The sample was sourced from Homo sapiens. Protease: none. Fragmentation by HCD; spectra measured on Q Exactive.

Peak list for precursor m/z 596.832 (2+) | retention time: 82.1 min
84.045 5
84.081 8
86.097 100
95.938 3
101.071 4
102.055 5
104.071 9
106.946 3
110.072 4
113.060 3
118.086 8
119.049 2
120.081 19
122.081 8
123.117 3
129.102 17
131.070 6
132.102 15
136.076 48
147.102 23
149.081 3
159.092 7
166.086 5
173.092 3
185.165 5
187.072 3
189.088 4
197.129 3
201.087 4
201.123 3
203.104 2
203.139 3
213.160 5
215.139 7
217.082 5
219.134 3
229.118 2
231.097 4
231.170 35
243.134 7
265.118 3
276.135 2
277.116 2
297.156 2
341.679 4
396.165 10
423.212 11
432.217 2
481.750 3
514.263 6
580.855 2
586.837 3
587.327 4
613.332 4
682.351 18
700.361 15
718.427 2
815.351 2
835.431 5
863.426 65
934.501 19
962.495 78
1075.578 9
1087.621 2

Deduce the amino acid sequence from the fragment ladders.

The precursor at m/z 596.832, charge 2+, has a neutral mass of 1191.649 Da.

b series read N-terminus first; origin at a proton (1.007):
b ion 514.263: +513.256 = a gap of unknown composition
b ion 613.332: +99.069 = V
b ion 700.361: +87.029 = S
b ion 863.426: +163.065 = Y
b ion 962.495: +99.069 = V
b ion 1075.578: +113.083 = L/I
From the last b ion up to MH+ less water: 99.07 = V

Result: (513.256 Da)VSYVLV, incomplete where a mass is shown. Leu and Ile weigh the same, so both are written L.

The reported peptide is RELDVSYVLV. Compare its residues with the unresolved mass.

RELD accounts for the 513.256 gap (calc. 513.255).
The whole peptide comes to 1191.650 Da, against 1191.649 measured.

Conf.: 99%
Fragment annotation:
m/z 84.05: E-H2O immonium
m/z 86.10: L/I immonium
m/z 102.06: E immonium
m/z 118.09: y1
m/z 136.08: Y immonium
m/z 201.12: int LD-CO
m/z 213.16: y2-H2O
m/z 215.14: int EL-CO
m/z 229.12: int LD
m/z 231.17: y2
m/z 243.13: int EL
m/z 341.68: b6-H2O++
m/z 423.21: b7-H2O++
m/z 432.22: b7++
m/z 481.75: b8++
m/z 514.26: b4
m/z 613.33: b5
m/z 682.35: b6-H2O
m/z 700.36: b6
m/z 835.43: a7
m/z 863.43: b7
m/z 934.50: a8
m/z 962.50: b8
m/z 1075.58: b9